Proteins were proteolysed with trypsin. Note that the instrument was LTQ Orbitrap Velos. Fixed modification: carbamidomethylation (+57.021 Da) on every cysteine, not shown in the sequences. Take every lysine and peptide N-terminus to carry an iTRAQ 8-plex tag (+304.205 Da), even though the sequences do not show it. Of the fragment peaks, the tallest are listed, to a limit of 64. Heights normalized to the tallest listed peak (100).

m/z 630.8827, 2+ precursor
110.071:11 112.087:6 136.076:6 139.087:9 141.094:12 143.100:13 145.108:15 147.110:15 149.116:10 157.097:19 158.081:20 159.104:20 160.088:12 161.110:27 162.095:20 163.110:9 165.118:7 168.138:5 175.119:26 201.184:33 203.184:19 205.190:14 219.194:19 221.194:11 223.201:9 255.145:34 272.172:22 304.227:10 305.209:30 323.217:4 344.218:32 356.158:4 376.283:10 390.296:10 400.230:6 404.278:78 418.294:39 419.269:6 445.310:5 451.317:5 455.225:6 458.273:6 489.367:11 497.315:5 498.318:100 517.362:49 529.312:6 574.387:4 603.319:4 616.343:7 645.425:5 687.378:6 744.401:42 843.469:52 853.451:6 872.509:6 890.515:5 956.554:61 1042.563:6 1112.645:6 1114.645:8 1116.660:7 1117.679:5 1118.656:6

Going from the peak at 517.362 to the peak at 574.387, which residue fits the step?
gap=57.025; residue=glycine (G); residue mass=57.021

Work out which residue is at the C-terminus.
Arginine, i.e. R.

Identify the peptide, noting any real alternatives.
IVGASASVPR, probability 99%

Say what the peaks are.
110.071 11 none
112.087 6 imm R-NH3
136.076 6 none
139.087 9 none
141.094 12 none
143.100 13 none
145.108 15 none
147.110 15 none
149.116 10 none
157.097 19 none
158.081 20 none
159.104 20 none
160.088 12 none
161.110 27 none
162.095 20 none
163.110 9 none
165.118 7 none
168.138 5 none
175.119 26 y1
201.184 33 none
203.184 19 none
205.190 14 none
219.194 19 none
221.194 11 none
223.201 9 none
255.145 34 y2-NH3
272.172 22 y2
304.227 10 none
305.209 30 none
323.217 4 none
344.218 32 none
356.158 4 none
376.283 10 none
390.296 10 none
400.230 6 none
404.278 78 none
418.294 39 b1
419.269 6 none
445.310 5 none
451.317 5 none
455.225 6 none
458.273 6 y4
489.367 11 a2
497.315 5 none
498.318 100 none
517.362 49 b2
529.312 6 y5
574.387 4 b3
603.319 4 none
616.343 7 y6
645.425 5 b4
687.378 6 y7
744.401 42 y8
843.469 52 y9
853.451 6 none
872.509 6 b7-H2O
890.515 5 none
956.554 61 none
1042.563 6 none
1112.645 6 none
1114.645 8 none
1116.660 7 none
1117.679 5 none
1118.656 6 none